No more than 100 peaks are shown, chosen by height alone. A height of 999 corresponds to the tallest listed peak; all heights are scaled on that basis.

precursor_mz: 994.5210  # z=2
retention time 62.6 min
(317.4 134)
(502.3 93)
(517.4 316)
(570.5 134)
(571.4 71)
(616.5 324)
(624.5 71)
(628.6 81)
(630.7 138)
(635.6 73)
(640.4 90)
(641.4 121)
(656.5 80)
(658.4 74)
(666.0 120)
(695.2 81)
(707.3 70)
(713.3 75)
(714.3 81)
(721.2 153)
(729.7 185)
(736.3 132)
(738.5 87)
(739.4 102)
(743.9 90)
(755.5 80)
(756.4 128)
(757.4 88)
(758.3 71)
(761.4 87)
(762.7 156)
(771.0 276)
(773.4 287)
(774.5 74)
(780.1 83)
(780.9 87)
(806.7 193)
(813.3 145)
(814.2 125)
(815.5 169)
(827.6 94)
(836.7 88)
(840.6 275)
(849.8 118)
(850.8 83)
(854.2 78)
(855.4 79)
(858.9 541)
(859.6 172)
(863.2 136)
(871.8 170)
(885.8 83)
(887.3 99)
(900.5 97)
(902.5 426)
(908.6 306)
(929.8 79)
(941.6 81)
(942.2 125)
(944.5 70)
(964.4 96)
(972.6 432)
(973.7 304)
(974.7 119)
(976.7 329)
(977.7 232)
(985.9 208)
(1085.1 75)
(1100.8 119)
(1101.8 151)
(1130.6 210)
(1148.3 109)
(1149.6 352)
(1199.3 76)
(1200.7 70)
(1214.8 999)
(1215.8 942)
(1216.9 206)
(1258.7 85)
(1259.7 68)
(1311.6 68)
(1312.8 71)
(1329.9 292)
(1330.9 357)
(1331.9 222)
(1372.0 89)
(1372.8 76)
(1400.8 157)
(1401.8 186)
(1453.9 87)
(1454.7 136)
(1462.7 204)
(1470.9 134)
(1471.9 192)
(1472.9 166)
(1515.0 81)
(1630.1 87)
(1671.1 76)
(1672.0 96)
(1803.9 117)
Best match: TAVSNNADNKN[Deamidated]ELVSLAVK, fair, 80%
Ions assigned: 317.4 y3 | 517.4 y5 | 616.5 y6 | 729.7 y7 | 973.7 y9 | 1101.8 y10 | 1215.8 y11 | 1330.9 y12 | 666.0 y12++ | 1401.8 y13 | 815.5 y15++ | 858.9 y16++ | 908.6 y17++ | 658.4 b7 | 773.4 b8 | 1130.6 b11 | 1471.9 b14 | 780.1 b15++ | 1672.0 b16 | 836.7 b16++ | 1312.8 y12-H2O | 640.4 b7-H2O | 641.4 b7-NH3 | 755.5 b8-H2O | 756.4 b8-NH3 | 1454.7 b14-NH3 | 985.9 precursor-H2O++ | 774.5 b8 isotope | 974.7 y9 isotope | 1216.9 y11 isotope | 1331.9 y12 isotope | 1472.9 b14 isotope

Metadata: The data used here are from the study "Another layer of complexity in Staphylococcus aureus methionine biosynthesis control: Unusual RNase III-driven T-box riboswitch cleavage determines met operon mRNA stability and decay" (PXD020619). The sample derives from Staphylococcus aureus subsp. aureus str. Newman. Recorded for this sample: strain: Newman; material: cells; medium: chemically defined medium without methionine; treatment: methionine addition after methionine deprivation; dose: 10 mM methionine; time: 240 min after methionine addition; method: Orbitrap Elite, label-free. Enzyme used for proteolysis: trypsin. These are CID spectra. Fragment m/z values are accurate only to about 0.5.